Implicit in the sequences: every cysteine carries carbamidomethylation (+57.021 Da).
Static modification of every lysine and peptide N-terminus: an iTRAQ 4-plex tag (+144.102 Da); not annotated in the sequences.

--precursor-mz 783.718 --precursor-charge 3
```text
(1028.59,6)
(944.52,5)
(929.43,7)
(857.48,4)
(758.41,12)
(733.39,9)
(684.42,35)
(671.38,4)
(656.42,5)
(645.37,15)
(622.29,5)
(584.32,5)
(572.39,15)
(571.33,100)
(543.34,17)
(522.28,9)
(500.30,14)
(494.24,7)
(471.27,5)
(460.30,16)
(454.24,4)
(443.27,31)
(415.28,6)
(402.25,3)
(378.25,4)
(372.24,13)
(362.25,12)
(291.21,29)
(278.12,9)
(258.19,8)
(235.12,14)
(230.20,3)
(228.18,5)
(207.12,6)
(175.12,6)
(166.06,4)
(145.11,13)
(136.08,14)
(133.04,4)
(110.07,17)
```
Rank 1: LNQPDCGYGAGGASVSVTPAQR
Conf.: 90%
Runners-up: none
Explained intensity: 23% | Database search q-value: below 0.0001 | From protein: NLR family member X1 (Nlrx1, Q3TL44) | Protein positions: 326-347 | Taxon: Mus musculus | Precursor neutral mass: 2348.132 Da
Assignments: 133.04: immonium C(cam), 136.08: immonium Y, 145.11: intact tag, 175.12: y1, 230.20: a1, 258.19: b1, 372.24: b2, 454.24: y4-NH3, 471.27: y4, 500.30: b3, 671.38: y6, 758.41: y7, 857.48: y8, 929.43: b7, 944.52: y9

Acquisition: The sample was taken from Mus musculus. Conditions of this sample: material: sperm; itraq mix: Cmtm4 knockout and wild type. Proteins were cut into peptides with trypsin. Measurements were performed with Q Exactive as the instrument.